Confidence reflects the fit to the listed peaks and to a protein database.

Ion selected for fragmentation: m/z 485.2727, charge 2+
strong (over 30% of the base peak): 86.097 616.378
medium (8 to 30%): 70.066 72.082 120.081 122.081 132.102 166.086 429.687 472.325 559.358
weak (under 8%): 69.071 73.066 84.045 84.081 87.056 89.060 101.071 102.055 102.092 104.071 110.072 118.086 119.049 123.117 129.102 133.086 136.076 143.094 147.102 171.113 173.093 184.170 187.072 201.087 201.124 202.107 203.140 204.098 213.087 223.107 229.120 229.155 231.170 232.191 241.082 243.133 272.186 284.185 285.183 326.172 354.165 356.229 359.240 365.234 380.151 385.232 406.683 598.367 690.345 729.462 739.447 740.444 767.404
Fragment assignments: 84.045 a1, 86.097 imm. L/I, 101.071 imm. Q, 102.055 imm. E, 132.102 y1, 171.113 internal-IG, 201.124 internal-SL, 203.140 y2, 213.087 a2, 241.082 b2, 243.133 internal-EI, 326.172 a3, 354.165 b3, 356.229 y7-H2O^2, 359.240 y3, 365.234 y7^2, 472.325 y4, 559.358 y5, 598.367 y6-H2O, 616.378 y6, 729.462 y7, 767.404 b7
Peptide: (pyro)-QEIGSLRAL 99%
Precursor error: +1.8 ppm; Explained intensity: 50%; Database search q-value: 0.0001; From protein: F-box/LRR-repeat protein 14 (FBXL14, Q8N1E6); Protein positions: 114-122; Measured neutral mass: 968.531 Da

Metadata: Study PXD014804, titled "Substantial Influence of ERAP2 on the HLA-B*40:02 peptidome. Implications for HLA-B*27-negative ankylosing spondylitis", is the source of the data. Sampled organism(s): Homo sapiens. Experimental condition: strain: HMy2.C1R transfected with HLA-B*40:02; material: B lymphoblastoid cells; extract: HLA class I-bound peptides (W6/32 immunoaffinity, acid elution). The spectra come from peptides that were not subjected to protease digestion. For these measurements the instrument was Q Exactive and fragmentation was done by HCD.